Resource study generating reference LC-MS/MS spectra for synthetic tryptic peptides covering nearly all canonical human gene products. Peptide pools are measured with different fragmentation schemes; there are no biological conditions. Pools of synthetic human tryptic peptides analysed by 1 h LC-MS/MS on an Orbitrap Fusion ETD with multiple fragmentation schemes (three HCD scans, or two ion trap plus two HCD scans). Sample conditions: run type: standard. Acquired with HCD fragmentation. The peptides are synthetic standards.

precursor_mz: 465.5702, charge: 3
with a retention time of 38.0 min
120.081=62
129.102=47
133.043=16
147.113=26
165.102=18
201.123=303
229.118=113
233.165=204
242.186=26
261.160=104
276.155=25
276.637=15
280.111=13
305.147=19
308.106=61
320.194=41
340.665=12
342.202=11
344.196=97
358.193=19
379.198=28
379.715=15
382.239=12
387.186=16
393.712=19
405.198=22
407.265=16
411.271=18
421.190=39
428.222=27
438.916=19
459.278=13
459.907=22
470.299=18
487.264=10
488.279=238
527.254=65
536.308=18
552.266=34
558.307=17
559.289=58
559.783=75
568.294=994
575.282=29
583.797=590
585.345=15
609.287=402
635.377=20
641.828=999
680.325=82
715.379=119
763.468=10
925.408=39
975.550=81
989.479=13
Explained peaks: y1 +K 147.113, y2 +E 276.155, y3 +E 405.198, y4 +F 552.266, y4++ 276.637, y5 +G 609.287, y5++ 305.147, y6 +A 680.325, y6++ 340.665, y8 +NM 925.408, y9++ +K 527.254, y10++ +L 583.797, b2 +DI 229.118, b3 +L 342.202, b4 +K 470.299, b6 +NM 715.379, b6++ 358.193, b7++ +A 393.712, y1-H2O 129.102, y3-H2O 387.186, y10-NH3++ 575.282, a2 201.123, immonium F 120.081
Possible sequences: {"DILKNMAGFEEK": "near certain, 99%"}
Calculated monoisotopic mass: 1393.6912 Da | Mass error: -1.7 ppm | Matched intensity: 38% | Bond coverage: 9 of 11